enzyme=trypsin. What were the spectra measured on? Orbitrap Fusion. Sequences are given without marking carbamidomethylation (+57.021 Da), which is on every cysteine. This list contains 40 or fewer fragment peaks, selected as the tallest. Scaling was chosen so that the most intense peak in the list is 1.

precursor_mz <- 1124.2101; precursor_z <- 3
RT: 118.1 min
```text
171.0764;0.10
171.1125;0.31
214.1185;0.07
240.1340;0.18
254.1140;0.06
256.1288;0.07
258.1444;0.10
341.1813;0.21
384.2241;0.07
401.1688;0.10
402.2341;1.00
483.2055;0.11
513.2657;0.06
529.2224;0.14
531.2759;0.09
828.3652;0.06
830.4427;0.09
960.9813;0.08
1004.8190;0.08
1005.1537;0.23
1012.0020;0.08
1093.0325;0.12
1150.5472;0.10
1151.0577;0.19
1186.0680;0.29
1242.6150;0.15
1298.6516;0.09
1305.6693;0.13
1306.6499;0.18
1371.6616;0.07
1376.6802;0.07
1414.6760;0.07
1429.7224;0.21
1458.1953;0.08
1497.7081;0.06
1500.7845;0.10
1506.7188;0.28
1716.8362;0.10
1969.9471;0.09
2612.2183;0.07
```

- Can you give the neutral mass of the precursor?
  Take the m/z, subtract 1.00728, multiply what remains by 3, and you get 3369.608 Da.

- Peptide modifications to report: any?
  No reportable modification.

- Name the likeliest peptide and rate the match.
  VASTPSSEQIADYTGSGPFVFRQDLWEPGTK, 0.99

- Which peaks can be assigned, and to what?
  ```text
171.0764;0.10 n/a
171.1125;0.31 b2
214.1185;0.07 n/a
240.1340;0.18 b3-18
254.1140;0.06 n/a
256.1288;0.07 int(PGT)
258.1444;0.10 b3
341.1813;0.21 b4-18
384.2241;0.07 y4-18
401.1688;0.10 int(PSSE)
402.2341;1.00 y4
483.2055;0.11 n/a
513.2657;0.06 y5-18
529.2224;0.14 int(PSSEQ)
531.2759;0.09 y5
828.3652;0.06 n/a
830.4427;0.09 y7
960.9813;0.08 y17^2
1004.8190;0.08 n/a
1005.1537;0.23 n/a
1012.0020;0.08 n/a
1093.0325;0.12 y19^2
1150.5472;0.10 y20^2
1151.0577;0.19 y20^2+i
1186.0680;0.29 y21^2
1242.6150;0.15 y22^2
1298.6516;0.09 n/a
1305.6693;0.13 n/a
1306.6499;0.18 y23^2
1371.6616;0.07 n/a
1376.6802;0.07 y11
1414.6760;0.07 y25^2
1429.7224;0.21 n/a
1458.1953;0.08 y26^2
1497.7081;0.06 y27-18^2
1500.7845;0.10 n/a
1506.7188;0.28 y27^2
1716.8362;0.10 n/a
1969.9471;0.09 n/a
2612.2183;0.07 n/a
```

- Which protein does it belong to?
  Oligopeptide ABC transporter, periplasmic oligopeptide-binding protein (SPO1210, Q5LU48, Ruegeria pomeroyi), residues 177 to 207.